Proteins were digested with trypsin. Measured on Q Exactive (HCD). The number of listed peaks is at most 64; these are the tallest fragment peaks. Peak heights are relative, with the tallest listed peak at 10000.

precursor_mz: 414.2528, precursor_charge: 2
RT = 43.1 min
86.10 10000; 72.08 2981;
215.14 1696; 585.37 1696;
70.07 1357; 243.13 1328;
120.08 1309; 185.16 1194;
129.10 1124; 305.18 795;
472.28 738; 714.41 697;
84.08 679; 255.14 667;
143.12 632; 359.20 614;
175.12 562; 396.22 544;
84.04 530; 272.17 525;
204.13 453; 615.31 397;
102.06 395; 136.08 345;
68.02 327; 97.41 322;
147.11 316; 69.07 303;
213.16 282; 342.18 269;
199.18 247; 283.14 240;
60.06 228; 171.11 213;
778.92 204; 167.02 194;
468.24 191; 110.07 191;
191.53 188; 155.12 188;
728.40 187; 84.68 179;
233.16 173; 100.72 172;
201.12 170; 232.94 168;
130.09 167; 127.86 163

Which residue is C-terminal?
Arginine (R).

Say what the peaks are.
y1: 175.12
y2: 272.17
y3: 359.20
y4: 472.28
y5: 585.37
y6: 714.41
b2: 243.13
y2-17: 255.14
y3-17: 342.18
a2: 215.14
int. LS: 201.12
imm(P): 70.07
imm(E-18): 84.04
imm(L/I): 86.10
imm(E): 102.06

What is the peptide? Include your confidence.
IELLSPR - 0.98

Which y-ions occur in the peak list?
y1, y2, y3, y4, y5 and y6.

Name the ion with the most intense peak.
The signal at m/z 86.10 is annotated imm(L/I): the immonium ion of leucine or isoleucine.

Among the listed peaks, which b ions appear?
b2.

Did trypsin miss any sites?
The peptide contains none.